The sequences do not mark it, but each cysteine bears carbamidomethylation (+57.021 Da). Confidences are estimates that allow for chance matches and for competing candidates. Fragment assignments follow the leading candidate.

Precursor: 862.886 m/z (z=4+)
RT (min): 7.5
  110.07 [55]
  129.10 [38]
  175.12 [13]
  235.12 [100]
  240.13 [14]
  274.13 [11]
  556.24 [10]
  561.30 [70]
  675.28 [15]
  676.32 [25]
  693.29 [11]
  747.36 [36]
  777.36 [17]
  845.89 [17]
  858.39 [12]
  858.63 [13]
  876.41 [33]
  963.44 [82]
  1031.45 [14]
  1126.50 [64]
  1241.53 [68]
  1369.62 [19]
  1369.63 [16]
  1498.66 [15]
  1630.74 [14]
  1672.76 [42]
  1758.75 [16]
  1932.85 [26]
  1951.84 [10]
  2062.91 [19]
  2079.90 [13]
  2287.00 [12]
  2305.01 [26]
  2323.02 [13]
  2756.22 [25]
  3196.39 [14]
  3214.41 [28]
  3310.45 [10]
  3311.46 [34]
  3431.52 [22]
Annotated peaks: y1+ +R (175.12), y5+ (561.30), y6+ +D (676.32), y7+ +A (747.36), y8+ +E (876.41), y9+ +S (963.44), y10+ +Y (1126.50), y11+ +D (1241.53), y12+ +K (1369.63), y13+ +E (1498.66), y15+ +ME (1758.75), y24+ (2756.22), y28+ (3214.41), y29+ +P (3311.46), b2+ +HP (235.12), b6+ (693.29), b15++ (845.89), b18+ +MEE (2079.90), b20+ +KD (2323.02), b22+++ +YS (858.39), y24-H2O++ (1369.62), y28-H2O+ (3196.39), b6-H2O+ (675.28), b15-H2O+ (1672.76), b17-H2O+ (1932.85), b18-H2O++ (1031.45), b20-H2O+ (2305.01), precursor-NH3++++ (858.63), internal PSQQD (556.24), imm(H) (110.07)
Match: HPSQQDTRPAEQSLDMEEKDYSEADGLSER (prob. 90%)
Chemical formula: C140H218N42O58S
Cleavages seen: 14 of 29
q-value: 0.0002
Stretches of unproven order: S3-D6, T7-D15, M16-E17, G26-E29

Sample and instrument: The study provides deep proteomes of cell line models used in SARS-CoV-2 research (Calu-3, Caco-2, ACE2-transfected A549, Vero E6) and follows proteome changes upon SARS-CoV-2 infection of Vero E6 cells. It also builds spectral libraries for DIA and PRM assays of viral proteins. The sample: material: cells. The proteins were cleaved with trypsin. The mass spectrometer was Orbitrap Fusion Lumos.